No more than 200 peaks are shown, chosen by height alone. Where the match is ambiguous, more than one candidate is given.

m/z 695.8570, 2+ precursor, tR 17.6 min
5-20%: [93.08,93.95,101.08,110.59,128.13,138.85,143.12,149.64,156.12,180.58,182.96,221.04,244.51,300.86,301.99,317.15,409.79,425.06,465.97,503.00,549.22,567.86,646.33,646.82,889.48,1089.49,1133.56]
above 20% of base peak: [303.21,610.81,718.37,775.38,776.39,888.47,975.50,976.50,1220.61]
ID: VASSASIGYHDKR
Confidence in the match: 0.99
PTMs: none
Formula: C59H95N19O20
Theoretical neutral mass: 1389.7001 Da
Share of listed intensity explained: 67%
Backbone bonds with an ion: 8 of 12
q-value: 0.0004
Fragment ions: 143.12 -> a2; 303.21 -> y2; 317.15 -> internal ASSA; 610.81 -> y11^2; 646.33 -> y12^2; 646.82 -> y12^2+i; 718.37 -> y5; 775.38 -> y6; 776.39 -> y6+i; 888.47 -> y7; 889.48 -> y7+i; 975.50 -> y8; 976.50 -> y8+i; 1133.56 -> y10; 1220.61 -> y11

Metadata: Species sampled: Prevotella intermedia ATCC 25611 = DSM 20706. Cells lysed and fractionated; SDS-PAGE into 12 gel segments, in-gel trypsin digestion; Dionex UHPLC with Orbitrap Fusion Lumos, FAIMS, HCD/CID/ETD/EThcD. Sample conditions: strain: ATCC 25611. The protease here was trypsin. The mass spectrometer used for acquisition was Orbitrap Fusion Lumos.